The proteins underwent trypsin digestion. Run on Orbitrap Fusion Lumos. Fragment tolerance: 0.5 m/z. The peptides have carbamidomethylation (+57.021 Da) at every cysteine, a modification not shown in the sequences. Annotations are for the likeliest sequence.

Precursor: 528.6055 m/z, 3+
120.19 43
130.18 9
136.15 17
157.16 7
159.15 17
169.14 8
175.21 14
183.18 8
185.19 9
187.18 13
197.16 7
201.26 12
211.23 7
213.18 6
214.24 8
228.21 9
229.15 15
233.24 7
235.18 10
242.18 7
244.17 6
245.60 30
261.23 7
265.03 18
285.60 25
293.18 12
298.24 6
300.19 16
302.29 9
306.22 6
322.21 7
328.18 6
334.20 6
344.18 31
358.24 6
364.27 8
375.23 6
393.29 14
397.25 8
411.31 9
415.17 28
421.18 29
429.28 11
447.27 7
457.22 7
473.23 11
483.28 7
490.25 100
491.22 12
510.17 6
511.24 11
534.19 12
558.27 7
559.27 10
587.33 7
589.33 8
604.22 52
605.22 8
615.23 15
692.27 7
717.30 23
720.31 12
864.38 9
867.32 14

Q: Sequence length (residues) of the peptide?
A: 12 amino acid residues.

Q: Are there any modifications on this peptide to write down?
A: No, nothing to report.

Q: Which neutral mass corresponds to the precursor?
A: 1582.795 Da. Working: subtract the proton mass 1.00728 from the m/z, then multiply by 3.

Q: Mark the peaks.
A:
175.21 → y1
322.21 → y2
393.29 → y3
197.16 → y3^2
490.25 → y4
245.60 → y4^2
604.22 → y5
717.30 → y6
864.38 → y7
293.18 → b2
421.18 → b3
534.19 → b4
720.31 → b5
867.32 → b6
157.16 → y1-H2O
375.23 → y3-H2O
473.23 → y4-NH3
265.03 → a2
120.19 → imm(F)
136.15 → imm(Y)
159.15 → imm(W)
491.22 → y4 13C
605.22 → y5 13C

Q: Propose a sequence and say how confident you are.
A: {"YEQIWFLNPAFR": "99%"}

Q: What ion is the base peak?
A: Ion: y4. m/z: 490.25. Corresponds to the last 4 residues (PAFR), charge 1+.